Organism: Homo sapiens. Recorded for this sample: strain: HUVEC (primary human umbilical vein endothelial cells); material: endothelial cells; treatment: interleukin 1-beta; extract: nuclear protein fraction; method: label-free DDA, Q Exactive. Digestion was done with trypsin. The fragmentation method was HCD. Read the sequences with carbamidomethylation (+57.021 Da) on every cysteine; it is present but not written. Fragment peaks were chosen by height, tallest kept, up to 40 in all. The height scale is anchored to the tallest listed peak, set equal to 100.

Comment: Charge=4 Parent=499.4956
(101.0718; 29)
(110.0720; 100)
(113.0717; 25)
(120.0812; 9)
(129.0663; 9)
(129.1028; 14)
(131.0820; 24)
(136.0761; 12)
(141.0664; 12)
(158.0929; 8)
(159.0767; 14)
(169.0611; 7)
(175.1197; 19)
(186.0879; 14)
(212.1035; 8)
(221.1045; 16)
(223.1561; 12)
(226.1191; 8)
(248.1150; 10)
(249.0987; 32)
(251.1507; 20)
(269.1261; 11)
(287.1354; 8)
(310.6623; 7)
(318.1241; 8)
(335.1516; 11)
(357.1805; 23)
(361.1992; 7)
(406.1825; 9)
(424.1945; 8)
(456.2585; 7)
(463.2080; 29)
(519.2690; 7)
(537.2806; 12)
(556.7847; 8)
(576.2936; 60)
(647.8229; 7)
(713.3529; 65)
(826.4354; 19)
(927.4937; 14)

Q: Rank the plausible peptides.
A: GTQHIM[Oxidation]QAGQTLHLQCR
Probability correct: 0.99

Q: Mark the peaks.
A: imm H at 110.07; y5 at 713.35; y4 at 576.29; imm Q at 101.07; y3 at 463.21; a2 at 131.08; y5^2 at 357.18; int. HI at 251.15; y1 at 175.12; y6 at 826.44; int. GQ at 186.09; y7 at 927.49; b2 at 159.08; int. HI-CO at 223.16; b2-H2O at 141.07; b5 at 537.28; y2 at 335.15; b3-H2O at 269.13; b4-H2O at 406.18; int. AG at 129.07; y9^2 at 556.78; y2-NH3 at 318.12; y1-NH3 at 158.09; b4 at 424.19; b3 at 287.14; b5-H2O at 519.27; y11-NH3^2 at 647.82